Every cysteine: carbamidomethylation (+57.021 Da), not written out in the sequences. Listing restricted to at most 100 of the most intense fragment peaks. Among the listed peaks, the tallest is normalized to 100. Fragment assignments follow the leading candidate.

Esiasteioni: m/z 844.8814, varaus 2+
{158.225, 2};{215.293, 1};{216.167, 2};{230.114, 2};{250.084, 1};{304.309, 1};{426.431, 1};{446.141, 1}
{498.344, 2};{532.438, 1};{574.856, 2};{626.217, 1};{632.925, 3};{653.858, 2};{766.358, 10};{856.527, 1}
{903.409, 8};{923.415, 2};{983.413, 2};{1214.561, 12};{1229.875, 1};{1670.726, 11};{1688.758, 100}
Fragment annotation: y8 = 766.358 | y9 = 903.409 | b3 = 230.114 | b9 = 923.415 | b12 = 1214.561 | precursor = 1688.758
What it could be:
  GTAMNPVDHPHGGGEGR (90%)
Theoretical neutral mass: 1687.7485 Da
Precursor error: -0.1 ppm
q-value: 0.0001
Protein: Large ribosomal subunit protein uL2 (rplB, P60424)
Location: 222-238
Residues the ladder does not order: G1-A3, M4-D8, P10-G12, G13-R17

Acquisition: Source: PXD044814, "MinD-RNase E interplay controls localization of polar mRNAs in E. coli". The sample originates from Escherichia coli. The sample: strain: chi1488 (minicell-producing); material: minicells (cell poles); extract: anti-GFP pull-down of MS2-GFP-bound RNA, on-bead tryptic digest. Protease for the digest: trypsin. The mass spectrometer used for acquisition was Q Exactive Plus. The peak lists were processed by MaxQuant, which moves fragments of known charge to their 1+ m/z.